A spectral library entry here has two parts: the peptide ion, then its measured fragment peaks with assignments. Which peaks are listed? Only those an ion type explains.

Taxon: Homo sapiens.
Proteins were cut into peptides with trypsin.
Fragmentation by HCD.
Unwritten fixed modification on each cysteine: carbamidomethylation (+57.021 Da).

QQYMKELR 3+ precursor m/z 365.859
x=136.076 y=63 Y immonium
x=158.092 y=7 y1-NH3
x=175.119 y=34 y1
x=200.120 y=4 y3-H2O++
x=239.113 y=21 b2-H2O
x=240.097 y=29 b2-NH3
x=264.660 y=25 y4-NH3++
x=271.176 y=4 y2-NH3
x=273.174 y=30 y4++
x=288.202 y=88 y2
x=338.693 y=28 y5++
x=359.854 y=54 prec-H2O+++
x=399.234 y=17 y3-H2O
x=402.176 y=34 b3-H2O
x=403.159 y=22 b3-NH3
x=417.245 y=100 y3
x=420.226 y=36 y6++
x=475.251 y=9 y7-H2O++
x=475.742 y=38 y7-NH3++
x=533.217 y=17 b4-H2O
x=545.341 y=93 y4
x=676.380 y=31 y5
x=839.440 y=8 y6
Conf.: 0.99

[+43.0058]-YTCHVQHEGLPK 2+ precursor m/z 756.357
x=129.102 y=16 y1-H2O
x=133.043 y=5 C(cam) immonium
x=136.076 y=7 Y immonium
x=147.113 y=11 y1
x=179.082 y=11 a1
x=207.076 y=7 b1
x=226.155 y=18 y2-H2O
x=244.165 y=100 y2
x=399.146 y=4 TCH internal
x=414.270 y=8 y4
x=437.215 y=6 HEGL internal
x=543.314 y=5 y5
x=549.722 y=4 b8++
x=578.235 y=7 b9++
x=605.214 y=10 b4
x=653.323 y=4 y11++
x=680.375 y=7 y6
x=704.282 y=9 b5
x=808.433 y=7 y7
x=832.339 y=8 b6
x=907.500 y=9 y8
x=1044.558 y=7 y9
x=1098.444 y=4 b8
x=1155.467 y=8 b9
x=1268.551 y=4 b10
Conf.: 0.99

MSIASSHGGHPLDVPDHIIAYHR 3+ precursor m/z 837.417
x=110.072 y=32 H immonium
x=136.076 y=15 Y immonium
x=175.119 y=54 y1
x=191.086 y=17 a2
x=219.080 y=37 b2
x=314.154 y=37 b3-H2O
x=326.172 y=26 PLD internal
x=332.165 y=28 b3
x=455.257 y=38 y7++
x=475.242 y=15 y3
x=546.280 y=35 y4
x=561.297 y=87 y9++
x=610.831 y=78 y10++
x=645.800 y=72 b13++
x=659.363 y=75 y5
x=695.333 y=25 b14++
x=714.327 y=20 b7
x=772.448 y=44 y6
x=773.407 y=48 y13++
x=801.370 y=20 b16++
x=831.414 y=21 prec-H2O+++
x=869.901 y=20 b17++
x=898.964 y=23 y16++
x=909.508 y=47 y7
x=937.431 y=18 a10
x=965.425 y=59 b10
x=967.501 y=28 y17++
x=1011.008 y=26 y18++
x=1024.535 y=16 y8
x=1054.527 y=36 y19++
x=1090.045 y=30 y20++
x=1121.586 y=100 y9
x=1220.661 y=23 y10
x=1290.594 y=51 b13
x=1389.663 y=24 b14
x=1545.814 y=18 y13
Conf.: 0.99

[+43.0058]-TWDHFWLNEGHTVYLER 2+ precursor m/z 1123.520
x=159.092 y=20 W immonium
x=175.119 y=35 y1
x=225.098 y=15 DH-CO internal
x=253.093 y=15 DH internal
x=257.139 y=12 HF-CO internal
x=285.134 y=16 HF internal
x=302.113 y=11 WD internal
x=313.130 y=10 b2-H2O
x=400.161 y=15 DHF internal
x=417.245 y=12 y3
x=439.173 y=9 WDH internal
x=471.214 y=9 HFW internal
x=555.231 y=23 a4
x=580.307 y=26 y4
x=583.225 y=65 b4
x=702.300 y=15 a5
x=730.295 y=27 b5
x=780.424 y=15 y6
x=888.384 y=9 a6
x=900.942 y=13 y14++
x=916.381 y=9 b6
x=917.490 y=12 y7
x=974.503 y=43 y8
x=1103.548 y=19 y9
x=1200.572 y=12 y10-NH3
x=1217.590 y=45 y10
x=1330.673 y=63 y11
x=1516.753 y=100 y12
x=1663.822 y=53 y13
Conf.: 0.99

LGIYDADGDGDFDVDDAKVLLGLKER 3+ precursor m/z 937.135
x=136.076 y=37 Y immonium
x=171.112 y=17 b2
x=175.118 y=10 y1
x=279.096 y=27 YD internal
x=284.197 y=49 b3
x=432.260 y=9 y3
x=449.202 y=17 GIYD internal
x=465.162 y=15 YDAD internal
x=544.274 y=10 b5-H2O
x=562.286 y=15 b5
x=602.361 y=35 y5
x=715.445 y=24 y6
x=728.424 y=17 y13++
x=748.346 y=9 b7
x=828.531 y=50 y7
x=842.735 y=19 y23+++
x=859.481 y=31 y15++
x=916.990 y=9 y16++
x=927.596 y=34 y8
x=945.498 y=73 y17++
x=1003.010 y=17 y18++
x=1031.529 y=98 y19++
x=1055.689 y=17 y9
x=1080.035 y=9 y20-H2O++
x=1089.041 y=96 y20++
x=1124.557 y=81 y21++
x=1126.727 y=27 y10
x=1173.055 y=9 y22-H2O++
x=1173.565 y=17 y22-NH3++
x=1182.070 y=100 y22++
x=1241.757 y=24 y11
x=1356.780 y=17 y12
Conf.: 0.99